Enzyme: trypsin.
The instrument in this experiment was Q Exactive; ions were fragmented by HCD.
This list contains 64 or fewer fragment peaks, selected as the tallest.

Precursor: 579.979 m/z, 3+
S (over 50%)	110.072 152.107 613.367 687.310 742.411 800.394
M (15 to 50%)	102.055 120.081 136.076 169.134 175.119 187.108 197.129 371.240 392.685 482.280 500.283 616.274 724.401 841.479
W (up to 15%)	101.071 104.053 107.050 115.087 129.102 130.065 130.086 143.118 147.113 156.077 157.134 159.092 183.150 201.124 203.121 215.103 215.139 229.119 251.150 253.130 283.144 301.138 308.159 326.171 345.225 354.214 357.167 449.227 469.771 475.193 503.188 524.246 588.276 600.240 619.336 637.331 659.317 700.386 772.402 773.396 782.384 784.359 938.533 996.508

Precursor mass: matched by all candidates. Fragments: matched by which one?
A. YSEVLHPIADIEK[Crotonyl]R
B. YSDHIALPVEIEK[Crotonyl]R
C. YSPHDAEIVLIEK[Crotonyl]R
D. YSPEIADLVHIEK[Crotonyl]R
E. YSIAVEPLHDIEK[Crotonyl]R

Answer: B
The number of matched b and y ions is 4 for A, 14 for B, 5 for C, 4 for D and 4 for E.

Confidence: secure
Explained peaks:
y(1)	175.119
y(2)	371.240
y(3)	500.283
y(4)	613.367
y(5)	742.411
y(6)	841.479
y(7)	938.533
y(7)²⁺	469.771
b(4)	503.188
b(5)	616.274
b(6)	687.310
b(7)	800.394
b(8)²⁺	449.227
b(9)	996.508
y(2)-NH3	354.214
y(5)-H2O	724.401
b(7)-H2O	782.384
b(13)-H2O²⁺	773.396
a(4)	475.193
a(5)	588.276
a(6)	659.317
a(7)	772.402
PV-CO internal	169.134
PV internal	197.129
VE-CO internal	201.124
VE internal	229.119
HI internal	251.150
EK[Crotonyl]-H2O internal	308.159
EK[Crotonyl] internal	326.171
E immonium	102.055
H immonium	110.072
Y immonium	136.076